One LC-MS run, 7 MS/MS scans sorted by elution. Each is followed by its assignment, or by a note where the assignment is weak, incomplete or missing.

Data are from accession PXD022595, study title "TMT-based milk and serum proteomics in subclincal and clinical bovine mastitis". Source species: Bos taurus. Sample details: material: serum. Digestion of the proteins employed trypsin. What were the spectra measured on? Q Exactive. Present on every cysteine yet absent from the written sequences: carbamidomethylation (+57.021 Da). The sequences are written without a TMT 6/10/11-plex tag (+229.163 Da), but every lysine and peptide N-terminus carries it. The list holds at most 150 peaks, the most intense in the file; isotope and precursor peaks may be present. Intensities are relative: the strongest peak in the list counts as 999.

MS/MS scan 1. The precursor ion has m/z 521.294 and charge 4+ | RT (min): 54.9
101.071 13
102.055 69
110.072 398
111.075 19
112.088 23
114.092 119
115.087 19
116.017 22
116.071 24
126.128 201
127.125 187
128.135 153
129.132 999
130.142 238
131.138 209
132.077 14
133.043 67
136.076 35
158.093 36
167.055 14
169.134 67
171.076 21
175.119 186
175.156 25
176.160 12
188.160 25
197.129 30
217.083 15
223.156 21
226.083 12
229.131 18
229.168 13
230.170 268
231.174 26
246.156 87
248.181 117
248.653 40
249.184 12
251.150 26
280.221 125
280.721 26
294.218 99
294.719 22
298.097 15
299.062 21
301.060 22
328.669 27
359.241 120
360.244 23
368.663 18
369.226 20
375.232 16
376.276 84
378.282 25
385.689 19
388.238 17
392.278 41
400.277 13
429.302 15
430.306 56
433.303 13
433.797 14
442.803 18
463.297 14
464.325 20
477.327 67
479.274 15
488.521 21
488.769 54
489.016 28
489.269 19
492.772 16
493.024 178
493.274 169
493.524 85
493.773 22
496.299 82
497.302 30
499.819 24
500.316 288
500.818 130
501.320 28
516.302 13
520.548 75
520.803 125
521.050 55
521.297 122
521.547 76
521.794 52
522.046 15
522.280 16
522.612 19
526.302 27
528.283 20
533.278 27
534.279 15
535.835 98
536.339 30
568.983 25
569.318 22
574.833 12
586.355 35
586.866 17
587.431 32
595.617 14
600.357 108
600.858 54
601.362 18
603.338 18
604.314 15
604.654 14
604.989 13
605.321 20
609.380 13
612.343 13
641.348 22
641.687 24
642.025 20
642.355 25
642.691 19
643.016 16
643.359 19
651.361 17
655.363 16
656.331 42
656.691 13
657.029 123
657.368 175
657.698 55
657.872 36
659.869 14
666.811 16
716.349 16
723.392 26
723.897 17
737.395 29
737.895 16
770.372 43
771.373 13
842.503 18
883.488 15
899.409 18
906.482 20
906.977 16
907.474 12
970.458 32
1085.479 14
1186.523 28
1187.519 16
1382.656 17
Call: RPVHEYKGCHLAR via the M+1 peak
Confidence: 70%
Peak labels:
  102.06 imm(E)
  110.07 imm(H)
  111.08 imm(H) M+1
  112.09 imm(R-NH3)
  126.13 reporter
  127.13 reporter
  128.14 reporter
  129.13 reporter
  130.14 reporter
  131.14 reporter
  133.04 imm(C(cam))
  136.08 imm(Y)
  158.09 y1-NH3
  175.12 y1
  229.13 y2-NH3
  230.17 cleaved tag
  231.17 cleaved tag M+1
  246.16 y2
  248.65 y4(2+)
  328.67 y5(2+)
  359.24 y3
  360.24 y3 M+1
  479.27 y4-NH3
  496.30 y4
  497.30 y4 M+1
  656.33 y5

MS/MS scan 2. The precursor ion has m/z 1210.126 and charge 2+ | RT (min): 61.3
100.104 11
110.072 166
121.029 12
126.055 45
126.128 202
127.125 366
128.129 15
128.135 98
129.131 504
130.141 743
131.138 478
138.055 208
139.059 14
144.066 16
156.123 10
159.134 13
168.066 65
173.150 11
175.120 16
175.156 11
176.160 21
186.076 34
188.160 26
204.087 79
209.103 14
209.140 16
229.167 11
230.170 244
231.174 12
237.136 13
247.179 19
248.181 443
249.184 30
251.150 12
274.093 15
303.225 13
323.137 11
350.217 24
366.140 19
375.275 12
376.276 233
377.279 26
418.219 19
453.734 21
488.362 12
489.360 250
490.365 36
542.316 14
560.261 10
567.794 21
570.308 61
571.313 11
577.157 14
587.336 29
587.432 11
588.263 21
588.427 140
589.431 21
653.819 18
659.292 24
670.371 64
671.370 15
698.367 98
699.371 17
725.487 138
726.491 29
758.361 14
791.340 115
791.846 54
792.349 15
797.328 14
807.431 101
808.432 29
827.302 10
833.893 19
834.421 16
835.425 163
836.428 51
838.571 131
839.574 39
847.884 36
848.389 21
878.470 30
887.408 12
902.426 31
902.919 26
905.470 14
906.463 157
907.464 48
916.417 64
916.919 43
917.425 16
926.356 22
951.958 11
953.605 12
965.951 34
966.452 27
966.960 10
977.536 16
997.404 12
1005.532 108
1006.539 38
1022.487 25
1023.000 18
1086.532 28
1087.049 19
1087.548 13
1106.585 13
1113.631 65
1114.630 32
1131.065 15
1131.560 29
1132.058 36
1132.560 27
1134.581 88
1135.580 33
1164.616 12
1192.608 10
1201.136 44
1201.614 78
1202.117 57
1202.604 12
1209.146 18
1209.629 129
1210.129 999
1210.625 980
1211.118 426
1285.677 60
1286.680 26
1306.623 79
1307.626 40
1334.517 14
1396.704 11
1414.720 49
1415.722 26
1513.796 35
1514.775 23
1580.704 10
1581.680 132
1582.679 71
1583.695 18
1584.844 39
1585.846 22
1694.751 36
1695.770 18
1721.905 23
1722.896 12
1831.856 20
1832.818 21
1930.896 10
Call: QQTQ(-nh3)HAVEGDCDIHVLK
Confidence: 55%
Not ruled out: Q(-nh3)QTQHAVEGDCDIHVLK (prob. 10%); QQ(-nh3)TQHAVEGDCDIHVLK (prob. 10%)
Localization is not certain.
Peak labels for the leading candidate:
  110.07 imm(H)
  126.13 reporter
  127.13 reporter
  128.13 reporter
  128.14 reporter
  129.13 reporter
  130.14 reporter
  131.14 reporter
  209.10 internal HA
  209.14 internal HV-CO
  230.17 cleaved tag
  231.17 cleaved tag M+1
  237.14 internal HV
  251.15 internal IH
  350.22 internal IHV
  376.28 y1
  377.28 y1 M+1
  489.36 y2
  490.37 y2 M+1
  567.79 b8(2+)
  570.31 b3-NH3
  571.31 b3-NH3 M+1
  587.34 b3
  588.43 y3
  589.43 y3 M+1
  653.82 b10(2+)
  670.37 a4
  671.37 a4 M+1
  698.37 b4
  699.37 b4 M+1
  725.49 y4
  726.49 y4 M+1
  791.34 b12(2+)
  791.85 b12(2+) M+1
  792.35 b12(2+) M+2
  807.43 a5
  808.43 a5 M+1
  835.43 b5
  836.43 b5 M+1
  838.57 y5
  839.57 y5 M+1
  847.88 b13(2+)
  848.39 b13(2+) M+1
  878.47 a6
  906.46 b6
  907.46 b6 M+1
  916.42 b14(2+)
  916.92 b14(2+) M+1
  917.43 b14(2+) M+2
  953.61 y6
  965.95 b15(2+)
  966.45 b15(2+) M+1
  966.96 b15(2+) M+2
  977.54 a7
  1005.53 b7
  1006.54 b7 M+1
  1022.49 b16(2+)
  1106.59 a8
  1113.63 y7
  1114.63 y7 M+1
  1134.58 b8
  1135.58 b8 M+1
  1201.14 precursor-H2O(2+)
  1201.61 precursor-NH3(2+)
  1202.12 precursor-NH3(2+) M+1
  1210.13 precursor(2+)
  1210.63 precursor(2+) M+1
  1211.12 precursor(2+) M+2
  1285.68 y9
  1286.68 y9 M+1
  1306.62 b10
  1307.63 b10 M+1
  1396.70 y10-H2O
  1414.72 y10
  1415.72 y10 M+1
  1513.80 y11
  1581.68 b12
  1582.68 b12 M+1
  1583.70 b12 M+2
  1584.84 y12
  1585.85 y12 M+1
  1694.75 b13
  1721.91 y13
  1722.90 y13 M+1
  1930.90 b15

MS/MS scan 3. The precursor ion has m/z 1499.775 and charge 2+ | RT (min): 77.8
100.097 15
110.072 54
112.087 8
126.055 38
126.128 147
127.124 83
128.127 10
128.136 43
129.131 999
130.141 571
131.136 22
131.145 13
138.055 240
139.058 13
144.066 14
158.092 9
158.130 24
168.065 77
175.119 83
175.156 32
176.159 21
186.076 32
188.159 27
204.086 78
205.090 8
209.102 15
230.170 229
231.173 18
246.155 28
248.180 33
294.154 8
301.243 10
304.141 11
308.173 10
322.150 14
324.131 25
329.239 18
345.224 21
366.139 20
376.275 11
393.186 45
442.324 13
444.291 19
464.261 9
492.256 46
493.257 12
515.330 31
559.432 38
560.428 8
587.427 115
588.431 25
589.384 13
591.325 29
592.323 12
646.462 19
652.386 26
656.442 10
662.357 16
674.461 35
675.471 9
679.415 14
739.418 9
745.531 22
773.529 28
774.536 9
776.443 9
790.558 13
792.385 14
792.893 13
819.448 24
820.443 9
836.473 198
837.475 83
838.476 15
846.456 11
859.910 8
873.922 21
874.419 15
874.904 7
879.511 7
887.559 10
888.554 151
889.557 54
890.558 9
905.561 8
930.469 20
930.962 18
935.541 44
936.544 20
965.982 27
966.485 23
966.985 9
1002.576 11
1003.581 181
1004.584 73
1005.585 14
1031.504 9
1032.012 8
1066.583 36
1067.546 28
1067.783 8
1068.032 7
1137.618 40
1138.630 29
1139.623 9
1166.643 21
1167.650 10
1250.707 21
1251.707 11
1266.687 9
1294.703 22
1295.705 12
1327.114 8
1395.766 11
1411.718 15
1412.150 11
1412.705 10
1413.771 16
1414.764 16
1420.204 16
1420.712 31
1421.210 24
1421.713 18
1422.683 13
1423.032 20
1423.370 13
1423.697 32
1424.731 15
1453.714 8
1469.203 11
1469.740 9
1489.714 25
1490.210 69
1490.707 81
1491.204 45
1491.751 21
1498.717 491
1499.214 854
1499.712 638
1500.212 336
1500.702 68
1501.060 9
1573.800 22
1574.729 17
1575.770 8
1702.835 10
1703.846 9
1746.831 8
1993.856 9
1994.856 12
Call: KSVDDYQECYLAMVPSHAVVAR via the M+2 peak
Confidence: 99%
Calculated monoisotopic mass: 2995.5301 Da | Matched intensity: 51% | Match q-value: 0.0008 | Order not fixed by the main ion series: none
Peak labels:
  110.07 imm(H)
  112.09 imm(R-NH3)
  126.13 reporter
  127.12 reporter
  128.13 reporter
  128.14 reporter
  129.13 reporter
  130.14 reporter
  131.14 reporter
  131.15 reporter
  158.09 y1-NH3
  175.12 y1
  209.10 internal HA
  230.17 cleaved tag
  231.17 cleaved tag M+1
  246.16 y2
  304.14 internal PSH-H2O
  308.17 internal HAV
  322.15 internal PSH
  345.22 y3
  393.19 internal PSHA
  444.29 y4
  492.26 internal PSHAV
  493.26 internal PSHAV M+1
  515.33 y5
  559.43 a1
  587.43 b1
  588.43 b1 M+1
  591.33 internal PSHAVV
  592.32 internal PSHAVV M+1
  646.46 a2
  652.39 y6
  656.44 b2-H2O
  674.46 b2
  675.47 b2 M+1
  739.42 y7
  745.53 a3
  773.53 b3
  774.54 b3 M+1
  819.45 y8-NH3
  836.47 y8
  837.48 y8 M+1
  838.48 y8 M+2
  888.55 b4
  889.56 b4 M+1
  890.56 b4 M+2
  930.47 b11(2+)
  935.54 y9
  936.54 y9 M+1
  965.98 b12(2+)
  966.49 b12(2+) M+1
  966.99 b12(2+) M+2
  1003.58 b5
  1004.58 b5 M+1
  1005.59 b5 M+2
  1031.50 b13(2+)
  1032.01 b13(2+) M+1
  1066.58 y10
  1137.62 y11
  1138.63 y11 M+1
  1139.62 y11 M+2
  1166.64 b6
  1167.65 b6 M+1
  1250.71 y12
  1251.71 y12 M+1
  1294.70 b7
  1295.71 b7 M+1
  1395.77 y13-H2O
  1411.72 b21(2+)
  1413.77 y13
  1414.76 y13 M+1
  1573.80 y14
  1702.84 y15
  1703.85 y15 M+1
  1746.83 b10

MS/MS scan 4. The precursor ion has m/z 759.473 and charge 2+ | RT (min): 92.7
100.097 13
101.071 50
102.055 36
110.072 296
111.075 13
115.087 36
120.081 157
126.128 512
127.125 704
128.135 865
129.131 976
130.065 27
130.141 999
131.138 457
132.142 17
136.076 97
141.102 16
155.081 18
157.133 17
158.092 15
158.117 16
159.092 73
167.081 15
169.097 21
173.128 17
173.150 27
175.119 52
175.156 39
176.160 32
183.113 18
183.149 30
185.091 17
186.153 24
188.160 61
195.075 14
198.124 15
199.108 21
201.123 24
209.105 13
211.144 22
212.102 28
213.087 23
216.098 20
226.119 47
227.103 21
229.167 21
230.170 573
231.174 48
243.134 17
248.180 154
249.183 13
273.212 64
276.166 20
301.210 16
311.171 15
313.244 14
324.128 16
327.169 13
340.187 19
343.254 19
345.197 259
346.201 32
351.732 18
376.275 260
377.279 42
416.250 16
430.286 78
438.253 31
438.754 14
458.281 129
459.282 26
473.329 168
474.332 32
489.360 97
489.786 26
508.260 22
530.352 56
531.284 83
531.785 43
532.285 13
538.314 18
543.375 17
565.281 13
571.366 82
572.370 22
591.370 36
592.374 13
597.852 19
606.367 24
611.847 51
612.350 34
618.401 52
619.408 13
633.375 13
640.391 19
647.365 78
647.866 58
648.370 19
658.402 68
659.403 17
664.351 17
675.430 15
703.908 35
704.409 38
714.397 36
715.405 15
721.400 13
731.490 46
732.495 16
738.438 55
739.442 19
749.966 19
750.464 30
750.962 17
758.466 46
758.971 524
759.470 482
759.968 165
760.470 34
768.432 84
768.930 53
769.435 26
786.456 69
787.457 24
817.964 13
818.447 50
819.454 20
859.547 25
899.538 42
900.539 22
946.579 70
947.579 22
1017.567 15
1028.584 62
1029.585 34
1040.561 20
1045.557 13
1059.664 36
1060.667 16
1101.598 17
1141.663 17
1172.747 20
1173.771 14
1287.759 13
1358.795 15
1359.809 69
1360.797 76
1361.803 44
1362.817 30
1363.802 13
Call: DILSQLEIK via the M+1 peak
Confidence: 99%
Calculated monoisotopic mass: 1515.9278 Da | Matched intensity: 70% | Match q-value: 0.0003 | Order not fixed by the main ion series: none
Peak labels:
  101.07 imm(Q)
  102.06 imm(E)
  126.13 reporter
  127.13 reporter
  128.14 reporter
  129.13 reporter
  130.14 reporter
  131.14 reporter
  132.14 reporter M+1
  230.17 cleaved tag
  231.17 cleaved tag M+1
  345.20 b1
  346.20 b1 M+1
  376.28 y1
  377.28 y1 M+1
  430.29 a2
  458.28 b2
  459.28 b2 M+1
  489.36 y2
  543.38 a3
  571.37 b3
  572.37 b3 M+1
  618.40 y3
  619.41 y3 M+1
  640.39 b4-H2O
  658.40 b4
  659.40 b4 M+1
  731.49 y4
  732.50 y4 M+1
  749.97 precursor-H2O(2+)
  750.46 precursor-NH3(2+)
  750.96 precursor-NH3(2+) M+1
  758.47 a5
  758.97 precursor(2+)
  759.47 precursor(2+) M+1
  759.97 precursor(2+) M+2
  760.47 precursor(2+) M+3
  786.46 b5
  787.46 b5 M+1
  859.55 y5
  899.54 b6
  900.54 b6 M+1
  946.58 y6
  947.58 y6 M+1
  1028.58 b7
  1029.59 b7 M+1
  1059.66 y7
  1060.67 y7 M+1
  1141.66 b8
  1172.75 y8

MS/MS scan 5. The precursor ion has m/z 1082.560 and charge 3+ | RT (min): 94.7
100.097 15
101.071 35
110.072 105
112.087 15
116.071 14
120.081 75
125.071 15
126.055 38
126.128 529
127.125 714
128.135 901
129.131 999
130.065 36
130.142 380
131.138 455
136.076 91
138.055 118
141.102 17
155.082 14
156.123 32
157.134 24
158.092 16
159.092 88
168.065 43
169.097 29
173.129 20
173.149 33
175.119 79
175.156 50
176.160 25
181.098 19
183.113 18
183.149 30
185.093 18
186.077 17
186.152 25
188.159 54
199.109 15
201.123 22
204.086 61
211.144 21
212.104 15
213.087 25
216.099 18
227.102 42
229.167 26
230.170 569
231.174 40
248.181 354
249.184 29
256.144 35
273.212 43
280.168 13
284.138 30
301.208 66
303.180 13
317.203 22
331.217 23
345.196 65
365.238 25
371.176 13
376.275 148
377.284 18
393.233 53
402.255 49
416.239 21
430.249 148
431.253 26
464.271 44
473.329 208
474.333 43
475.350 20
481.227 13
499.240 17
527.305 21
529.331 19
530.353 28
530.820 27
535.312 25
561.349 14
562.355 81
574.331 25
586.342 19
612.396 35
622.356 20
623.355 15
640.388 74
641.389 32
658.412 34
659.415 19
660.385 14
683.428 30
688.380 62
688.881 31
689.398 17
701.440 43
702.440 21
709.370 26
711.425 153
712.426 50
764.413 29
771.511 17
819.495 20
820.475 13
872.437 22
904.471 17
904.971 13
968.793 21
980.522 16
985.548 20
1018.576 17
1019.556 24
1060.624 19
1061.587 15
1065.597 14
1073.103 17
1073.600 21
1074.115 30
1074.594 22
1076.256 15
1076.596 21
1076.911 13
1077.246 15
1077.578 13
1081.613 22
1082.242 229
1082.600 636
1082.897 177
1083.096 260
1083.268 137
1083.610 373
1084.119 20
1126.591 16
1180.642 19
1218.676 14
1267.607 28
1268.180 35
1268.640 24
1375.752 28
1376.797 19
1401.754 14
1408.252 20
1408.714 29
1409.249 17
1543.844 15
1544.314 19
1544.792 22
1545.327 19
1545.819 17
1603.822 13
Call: AEPLAPWSQVEGMEDWEKESALQR via the M+1 peak
Confidence: 75%
Peak labels:
  101.07 imm(Q)
  112.09 imm(R-NH3)
  126.13 reporter
  127.13 reporter
  128.14 reporter
  129.13 reporter
  130.14 reporter
  131.14 reporter
  158.09 y1-NH3
  159.09 imm(W)
  175.12 y1
  230.17 cleaved tag
  231.17 cleaved tag M+1
  273.21 a1
  301.21 b1
  303.18 y2
  402.26 a2
  430.25 b2
  431.25 b2 M+1
  527.31 b3
  530.82 y7(2+)
  574.33 y5
  586.34 y8-H2O(2+)
  612.40 a4
  640.39 b4
  641.39 b4 M+1
  683.43 a5
  688.38 y9(2+)
  688.88 y9(2+) M+1
  711.43 b5
  712.43 b5 M+1
  1060.62 y7
  1267.61 y19(2+)
  1375.75 y9

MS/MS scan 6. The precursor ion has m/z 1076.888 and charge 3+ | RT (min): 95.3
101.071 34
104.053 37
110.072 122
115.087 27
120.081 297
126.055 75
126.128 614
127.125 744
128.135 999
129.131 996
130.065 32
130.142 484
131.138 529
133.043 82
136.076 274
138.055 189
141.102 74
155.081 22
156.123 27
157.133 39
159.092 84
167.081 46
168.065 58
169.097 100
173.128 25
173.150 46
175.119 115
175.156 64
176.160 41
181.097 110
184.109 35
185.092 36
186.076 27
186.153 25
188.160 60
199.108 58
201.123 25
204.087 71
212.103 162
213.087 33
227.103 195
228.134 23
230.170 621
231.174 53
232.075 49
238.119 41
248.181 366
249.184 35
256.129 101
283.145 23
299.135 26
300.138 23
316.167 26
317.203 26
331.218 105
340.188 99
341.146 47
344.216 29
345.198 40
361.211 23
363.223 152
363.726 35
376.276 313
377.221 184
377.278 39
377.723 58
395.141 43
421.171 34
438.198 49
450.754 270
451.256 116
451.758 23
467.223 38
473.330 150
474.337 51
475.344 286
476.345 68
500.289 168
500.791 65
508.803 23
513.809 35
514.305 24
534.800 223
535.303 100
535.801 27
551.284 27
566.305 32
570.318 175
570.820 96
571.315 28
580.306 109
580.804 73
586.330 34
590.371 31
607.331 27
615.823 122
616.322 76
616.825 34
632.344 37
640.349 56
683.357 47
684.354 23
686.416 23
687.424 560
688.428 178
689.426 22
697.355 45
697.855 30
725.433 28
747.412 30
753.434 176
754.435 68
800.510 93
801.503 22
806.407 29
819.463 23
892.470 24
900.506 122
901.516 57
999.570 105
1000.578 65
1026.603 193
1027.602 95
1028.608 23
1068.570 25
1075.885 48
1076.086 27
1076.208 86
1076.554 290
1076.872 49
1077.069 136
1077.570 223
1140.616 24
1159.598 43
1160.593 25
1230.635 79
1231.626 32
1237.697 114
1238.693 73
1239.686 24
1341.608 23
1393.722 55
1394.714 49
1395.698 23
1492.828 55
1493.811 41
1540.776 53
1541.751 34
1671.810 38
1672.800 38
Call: TPM(ox)EIFVCAYFMPASPNPELPDVK via the M+1 peak
Confidence: 45%
Not ruled out: TPMEIFVCAYFM(ox)PASPNPELPDVK via the M+1 peak (prob. 35%)
Localization is not certain.
Peak labels for the leading candidate:
  104.05 imm(M)
  120.08 imm(F)
  126.13 reporter
  127.13 reporter
  128.14 reporter
  129.13 reporter
  130.14 reporter
  131.14 reporter
  133.04 imm(C(cam))
  136.08 imm(Y)
  230.17 cleaved tag
  231.17 cleaved tag M+1
  238.12 internal PAS-H2O
  256.13 internal PAS
  299.14 internal SPN
  300.14 internal MPA
  331.22 b1
  340.19 internal PEL
  341.15 internal NPE
  344.22 y4(2+)
  376.28 y1
  377.28 y1 M+1
  395.14 internal CAY
  438.20 internal PNPE
  467.22 internal PASPN
  475.34 y2
  476.35 y2 M+1
  513.81 y7(2+)
  551.28 internal PNPEL
  590.37 y3
  640.35 b4-CH4SO
  687.42 y4
  688.43 y4 M+1
  689.43 y4 M+2
  753.43 b5-CH4SO
  754.44 b5-CH4SO M+1
  800.51 y5
  900.51 b6-CH4SO
  901.52 b6-CH4SO M+1
  999.57 b7-CH4SO
  1000.58 b7-CH4SO M+1
  1026.60 y7
  1027.60 y7 M+1
  1028.61 y7 M+2
  1159.60 b8-CH4SO
  1160.59 b8-CH4SO M+1
  1230.64 b9-CH4SO
  1237.70 y9
  1238.69 y9 M+1
  1239.69 y9 M+2
  1492.83 y12
  1540.78 b11-CH4SO
  1671.81 b12-CH4SO
  1672.80 b12-CH4SO M+1

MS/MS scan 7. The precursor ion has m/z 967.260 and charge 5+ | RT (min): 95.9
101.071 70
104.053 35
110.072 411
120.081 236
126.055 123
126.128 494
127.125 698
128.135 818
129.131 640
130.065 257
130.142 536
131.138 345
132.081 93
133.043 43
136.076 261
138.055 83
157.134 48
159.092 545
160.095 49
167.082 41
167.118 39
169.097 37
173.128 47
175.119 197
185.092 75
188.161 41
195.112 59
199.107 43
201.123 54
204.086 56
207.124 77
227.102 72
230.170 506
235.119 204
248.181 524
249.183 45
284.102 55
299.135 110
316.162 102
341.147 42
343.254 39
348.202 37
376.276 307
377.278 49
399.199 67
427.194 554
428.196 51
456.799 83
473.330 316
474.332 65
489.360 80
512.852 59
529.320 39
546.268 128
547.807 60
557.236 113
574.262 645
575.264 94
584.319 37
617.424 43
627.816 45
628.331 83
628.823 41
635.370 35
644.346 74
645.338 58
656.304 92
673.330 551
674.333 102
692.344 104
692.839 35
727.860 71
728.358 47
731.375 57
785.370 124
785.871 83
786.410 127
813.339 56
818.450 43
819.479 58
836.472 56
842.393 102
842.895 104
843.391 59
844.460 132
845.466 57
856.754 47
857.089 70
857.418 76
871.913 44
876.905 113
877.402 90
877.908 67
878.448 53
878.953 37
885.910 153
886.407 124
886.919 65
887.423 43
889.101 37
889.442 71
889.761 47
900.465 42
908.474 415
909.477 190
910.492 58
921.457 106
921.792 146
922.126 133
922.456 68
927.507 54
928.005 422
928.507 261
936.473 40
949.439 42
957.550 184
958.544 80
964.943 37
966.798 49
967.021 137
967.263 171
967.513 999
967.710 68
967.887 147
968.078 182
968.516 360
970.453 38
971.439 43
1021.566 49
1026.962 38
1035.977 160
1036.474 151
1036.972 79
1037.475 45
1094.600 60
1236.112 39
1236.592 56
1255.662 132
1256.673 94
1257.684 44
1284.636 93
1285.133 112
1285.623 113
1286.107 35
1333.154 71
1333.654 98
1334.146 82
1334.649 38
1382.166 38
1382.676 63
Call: LEGDSLIHCEADNSWNPPPPTCELN(deam)GCLGLPHIPHALWER
Confidence: 85%
Calculated monoisotopic mass: 4831.2784 Da | Matched intensity: 50% | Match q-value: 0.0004 | Order not fixed by the main ion series: E2-G3, W15-N16, P20-N25, G26-L30, P31-H32, P34-E39
Peak labels:
  110.07 imm(H)
  126.13 reporter
  127.13 reporter
  128.14 reporter
  129.13 reporter
  130.14 reporter
  131.14 reporter
  133.04 imm(C(cam))
  159.09 imm(W)
  160.10 imm(W) M+1
  175.12 y1
  230.17 cleaved tag
  343.25 b1
  348.20 internal LPH
  529.32 b3
  547.81 b8(2+)
  627.82 b9(2+)
  628.33 y10(2+)
  644.35 b4
  692.34 b10(2+)
  692.84 b10(2+) M+1
  727.86 b11(2+)
  728.36 b11(2+) M+1
  731.38 b5
  785.37 b12(2+)
  785.87 b12(2+) M+1
  842.39 b13(2+)
  842.90 b13(2+) M+1
  843.39 b13(2+) M+2
  844.46 b6
  845.47 b6 M+1
  856.75 y22(3+)
  857.09 y22(3+) M+1
  857.42 y22(3+) M+2
  876.91 b14-H2O(2+)
  877.40 b14-H2O(2+) M+1
  877.91 b14-H2O(2+) M+2
  878.45 y15(2+)
  878.95 y15(2+) M+1
  885.91 b14(2+)
  886.41 b14(2+) M+1
  889.10 y23(3+)
  889.44 y23(3+) M+1
  908.47 y7
  909.48 y7 M+1
  921.46 y24(3+)
  921.79 y24(3+) M+1
  922.13 y24(3+) M+2
  922.46 y24(3+) M+3
  957.55 b7
  967.26 precursor(5+)
  970.45 b15-NH3(2+)
  1021.57 y8
  1026.96 b16-H2O(2+)
  1035.98 b16(2+)
  1036.47 b16(2+) M+1
  1036.97 b16(2+) M+2
  1037.48 b16(2+) M+3
  1094.60 b8
  1236.11 y21(2+)
  1255.66 y10
  1256.67 y10 M+1
  1257.68 y10 M+2
  1284.64 y22(2+)
  1285.13 y22(2+) M+1
  1333.15 y23(2+)
  1333.65 y23(2+) M+1
  1334.15 y23(2+) M+2
  1334.65 y23(2+) M+3